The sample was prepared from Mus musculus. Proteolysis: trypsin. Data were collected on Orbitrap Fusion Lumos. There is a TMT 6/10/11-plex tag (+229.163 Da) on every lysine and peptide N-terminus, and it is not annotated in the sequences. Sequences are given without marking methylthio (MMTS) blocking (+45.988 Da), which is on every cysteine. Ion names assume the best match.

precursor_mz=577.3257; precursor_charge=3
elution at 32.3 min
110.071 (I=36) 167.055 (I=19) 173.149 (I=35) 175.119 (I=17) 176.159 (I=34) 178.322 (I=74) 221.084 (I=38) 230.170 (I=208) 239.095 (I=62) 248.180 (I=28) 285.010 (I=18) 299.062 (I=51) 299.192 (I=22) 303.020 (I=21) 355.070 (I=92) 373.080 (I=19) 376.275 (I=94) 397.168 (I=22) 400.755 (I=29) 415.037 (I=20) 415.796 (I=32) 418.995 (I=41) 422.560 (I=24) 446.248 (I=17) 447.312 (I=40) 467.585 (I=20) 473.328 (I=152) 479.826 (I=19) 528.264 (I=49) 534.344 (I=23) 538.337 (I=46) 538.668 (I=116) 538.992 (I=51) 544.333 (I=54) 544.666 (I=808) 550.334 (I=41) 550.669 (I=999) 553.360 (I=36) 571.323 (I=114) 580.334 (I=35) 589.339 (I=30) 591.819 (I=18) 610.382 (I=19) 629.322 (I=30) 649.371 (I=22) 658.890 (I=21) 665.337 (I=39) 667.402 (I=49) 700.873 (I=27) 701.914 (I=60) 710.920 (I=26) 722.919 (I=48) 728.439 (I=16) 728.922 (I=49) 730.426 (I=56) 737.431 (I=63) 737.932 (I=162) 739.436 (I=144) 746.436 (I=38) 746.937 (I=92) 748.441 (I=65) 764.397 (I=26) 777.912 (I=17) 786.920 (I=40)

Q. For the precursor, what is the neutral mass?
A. Take the m/z, subtract 1.00728, multiply what remains by 3, and you get 1728.955 Da.

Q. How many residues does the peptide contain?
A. 8 residues.

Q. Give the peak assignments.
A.
376.275  y1 +K
473.328  y2 +P
415.796  y3²⁺ +K
479.826  y4²⁺ +Q
553.360  y5²⁺ +F
610.382  y6²⁺ +N
667.402  y7²⁺ +N
397.168  b1 +S[+79.9663]
629.322  b6²⁺
658.890  y7-NH3²⁺
580.334  b6-H3PO4²⁺
544.666  precursor-H3PO4³⁺
571.323  precursor-H2O³⁺
230.170  whole tag

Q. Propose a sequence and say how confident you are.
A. S[+79.9663]NNFQKPK [almost certain, 99%]

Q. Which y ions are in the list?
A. y1, y2, y3, y4, y5, y6 and y7.

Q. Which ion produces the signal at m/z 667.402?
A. m/z 667.402 is due to y7²⁺, that is, the last 7 residues (NNFQKPK), charge 2+.